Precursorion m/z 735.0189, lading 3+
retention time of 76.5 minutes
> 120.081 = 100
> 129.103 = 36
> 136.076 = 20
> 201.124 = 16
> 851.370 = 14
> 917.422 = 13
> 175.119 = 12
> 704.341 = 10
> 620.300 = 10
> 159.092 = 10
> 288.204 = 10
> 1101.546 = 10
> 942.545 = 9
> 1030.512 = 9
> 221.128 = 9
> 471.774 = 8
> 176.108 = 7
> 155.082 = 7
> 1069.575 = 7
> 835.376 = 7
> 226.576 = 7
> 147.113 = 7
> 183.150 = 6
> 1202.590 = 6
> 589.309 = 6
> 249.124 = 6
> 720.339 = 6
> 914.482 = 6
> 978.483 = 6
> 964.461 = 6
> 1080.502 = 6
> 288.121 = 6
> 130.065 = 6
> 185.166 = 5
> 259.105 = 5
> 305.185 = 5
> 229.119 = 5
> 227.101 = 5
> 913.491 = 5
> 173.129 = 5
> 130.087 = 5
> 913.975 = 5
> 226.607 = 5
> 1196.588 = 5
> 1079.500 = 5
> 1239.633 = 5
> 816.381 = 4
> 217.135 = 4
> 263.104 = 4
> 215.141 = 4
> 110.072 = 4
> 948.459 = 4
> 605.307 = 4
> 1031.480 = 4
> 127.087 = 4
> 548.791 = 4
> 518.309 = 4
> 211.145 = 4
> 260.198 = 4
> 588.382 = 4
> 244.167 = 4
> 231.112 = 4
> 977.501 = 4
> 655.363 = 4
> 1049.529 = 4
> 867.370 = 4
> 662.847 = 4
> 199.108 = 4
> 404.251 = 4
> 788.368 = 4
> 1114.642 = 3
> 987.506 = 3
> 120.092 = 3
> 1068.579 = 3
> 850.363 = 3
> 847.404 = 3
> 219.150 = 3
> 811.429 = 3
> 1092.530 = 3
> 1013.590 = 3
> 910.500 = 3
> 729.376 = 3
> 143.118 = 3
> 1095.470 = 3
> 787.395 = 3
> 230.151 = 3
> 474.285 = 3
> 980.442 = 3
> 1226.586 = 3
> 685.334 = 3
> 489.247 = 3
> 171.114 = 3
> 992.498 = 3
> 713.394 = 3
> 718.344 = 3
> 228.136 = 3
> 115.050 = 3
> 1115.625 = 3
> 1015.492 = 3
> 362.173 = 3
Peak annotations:
mz,ion
175.119,y1
288.204,y2
474.285,y3
589.309,y4
704.341,y5
851.370,y6
964.461,y7
1079.500,y8
249.124,b2
977.501,b8
489.247,b8 2+
620.300,b10 2+
1015.492,y8-CH4SO
847.404,y13-H2O 2+
231.112,b2-H2O
221.128,a2
120.081,immonium F
159.092,immonium W
1080.502,y8 M+1
Interpretation: FTKDEKDLFDIM[Oxidation]DDWLR (0.99)
Molecular formula: C99H147N23O32S
Calculated monoisotopic mass: 2202.0303 Da
Precursor mass error: +2.1 ppm
Share of listed intensity explained: 34%
Bonds covered: 10 of 16
Taxon: Arabidopsis thaliana
Observed mass: 2202.035 Da

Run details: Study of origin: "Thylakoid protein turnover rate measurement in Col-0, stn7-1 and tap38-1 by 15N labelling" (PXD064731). Derived from Arabidopsis thaliana. Proteolysis: trypsin. Note that the data were acquired on Orbitrap Exploris 240 with HCD fragmentation.